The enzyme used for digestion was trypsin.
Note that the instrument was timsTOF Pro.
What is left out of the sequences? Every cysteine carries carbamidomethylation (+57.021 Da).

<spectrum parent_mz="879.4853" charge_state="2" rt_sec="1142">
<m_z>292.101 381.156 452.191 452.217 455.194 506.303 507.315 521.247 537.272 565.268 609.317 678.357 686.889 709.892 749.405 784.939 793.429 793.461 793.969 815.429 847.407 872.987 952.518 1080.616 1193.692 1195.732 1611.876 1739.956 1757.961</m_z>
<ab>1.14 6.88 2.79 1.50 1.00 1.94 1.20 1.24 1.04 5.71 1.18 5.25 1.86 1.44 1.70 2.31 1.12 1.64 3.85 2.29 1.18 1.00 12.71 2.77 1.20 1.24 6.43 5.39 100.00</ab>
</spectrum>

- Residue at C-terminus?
  Lysine (K)

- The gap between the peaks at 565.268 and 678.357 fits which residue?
  The gap is 113.089, which matches leucine or isoleucine (L/I), residue mass 113.084.

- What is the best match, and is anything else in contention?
  GDHAAILKPLATTHANK
Probability: 99%

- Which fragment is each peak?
  - y9, 952.518
- y10, 1080.616
- y11, 1193.692
- y15++, 793.461
- b4, 381.156
- b5, 452.191
- b6, 565.268
- b7, 678.357
- b15++, 749.405
- b16, 1611.876
- y4-NH3, 452.217
- y15-NH3++, 784.939
- b3-H2O, 292.101
- prec, 1757.961